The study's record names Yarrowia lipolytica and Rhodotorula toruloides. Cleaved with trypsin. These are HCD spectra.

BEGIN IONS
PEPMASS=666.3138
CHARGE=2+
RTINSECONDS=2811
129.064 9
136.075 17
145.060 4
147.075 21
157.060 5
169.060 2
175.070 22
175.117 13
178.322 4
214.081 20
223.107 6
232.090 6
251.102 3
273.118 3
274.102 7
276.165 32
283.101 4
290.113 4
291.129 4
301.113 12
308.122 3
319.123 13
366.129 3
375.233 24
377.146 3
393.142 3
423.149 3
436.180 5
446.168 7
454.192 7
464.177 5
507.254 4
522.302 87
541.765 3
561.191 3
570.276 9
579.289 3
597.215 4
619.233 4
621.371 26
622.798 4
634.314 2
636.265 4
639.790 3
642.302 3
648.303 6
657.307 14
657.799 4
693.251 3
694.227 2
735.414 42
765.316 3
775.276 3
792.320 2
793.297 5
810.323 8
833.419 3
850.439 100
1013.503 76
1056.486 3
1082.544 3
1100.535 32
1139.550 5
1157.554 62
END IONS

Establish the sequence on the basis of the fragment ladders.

A precursor at m/z 666.3138 with charge 2+ means a neutral mass of 1330.613 Da.

y series, read from the C-terminus, beginning at water plus a proton (19.018):
y1 175.117: +156.099 = R
y2 276.165: +101.048 = T
y3 375.233: +99.068 = V
y4 522.302: +147.069 = F
y5 621.371: +99.069 = V
y6 735.414: +114.043 = N
y7 850.439: +115.025 = D
y8 1013.503: +163.064 = Y
y9 1100.535: +87.032 = S
y10 1157.554: +57.019 = G
Interval from the last y ion to the full peptide (MH+): 174.07 = maybe S + S

We read the b series from the N-terminus, starting from a proton (1.007):
b2 175.070: +174.063 = maybe S + S
b3 232.090: +57.020 = G
b4 319.123: +87.033 = S
b6 597.215: +278.092 = tentatively D + Y, or F + M, or M + M(+15.99), order unknown
b8 810.323: +213.108 = tentatively G + R, or N + V, order unknown

Putting the steps together: [174.063 Da]GSYDNVFVTR. This is not a full sequence.

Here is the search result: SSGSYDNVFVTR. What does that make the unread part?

Gap 174.063 -> SS (174.064)
The peptide's calculated mass is 1330.615 Da.

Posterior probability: 0.99
Assigned peaks:
  850.439 y7
  522.302 y4
  1013.503 y8
  1157.554 y10
  735.414 y6
  276.165 y2
  1100.535 y9
  621.371 y5
  375.233 y3
  175.070 b2
  147.075 a2
  214.081 b3-18
  136.075 Y immonium
  657.307 precursor-18^2
  175.117 y1
  319.123 b4
  301.113 b4-18
  570.276 y10-18^2
  810.323 b8
  223.107 internal SY-28
  232.090 b3
  464.177 b5-18
  157.060 b2-18
  1139.550 y10-18
  793.297 b8-17
  597.215 b6
  622.798 y11^2
  145.060 internal SG
  507.254 y8^2
  290.113 internal GSY-18
  657.799 precursor-17^2
  291.129 a4
  423.149 internal GSYD
  251.102 internal SY
  693.251 b7-18
  366.129 internal SYD
  308.122 internal GSY
  541.765 y9-18^2
  833.419 y7-17
  393.142 internal YDN
  792.320 b8-18
  694.227 b7-17